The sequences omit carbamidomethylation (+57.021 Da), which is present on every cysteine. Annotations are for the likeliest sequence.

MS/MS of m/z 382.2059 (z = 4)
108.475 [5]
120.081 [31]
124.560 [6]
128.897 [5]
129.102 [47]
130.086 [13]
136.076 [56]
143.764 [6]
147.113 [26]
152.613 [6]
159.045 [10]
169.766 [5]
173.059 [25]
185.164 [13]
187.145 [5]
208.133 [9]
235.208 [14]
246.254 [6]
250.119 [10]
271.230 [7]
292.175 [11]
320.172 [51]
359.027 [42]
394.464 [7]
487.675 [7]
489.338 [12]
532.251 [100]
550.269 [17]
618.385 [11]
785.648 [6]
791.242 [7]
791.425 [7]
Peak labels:
129.102 y1-H2O
130.086 y1-NH3
136.076 immonium Y
147.113 y1
292.175 a2
320.172 b2
489.338 y4
532.251 b4
618.385 y5
Putative peptide: RYPDVNYETIKK
Confidence: very likely, 90%
Mods: none | Calculated mass: 1524.7936 Da | Precursor mass error: +0.6 ppm | Matched intensity: 56% | Protein: adenosine deaminase (Fjoh_3493, A5FE69)

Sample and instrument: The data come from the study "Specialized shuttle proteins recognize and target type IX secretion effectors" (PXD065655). The sample analysed here came from Flavobacterium johnsoniae. The sample: strain: CJ1827 (streptomycin-resistant derivative of ATCC 17061); material: cell lysate; medium: Casitone Yeast Extract (CYE); extract: anti-GFP co-immunoprecipitation after DSSO cross-linking. The peptides result from digestion with trypsin. The instrument used was Q Exactive Plus. The peak lists were processed by MaxQuant, which moves fragments of known charge to their 1+ m/z.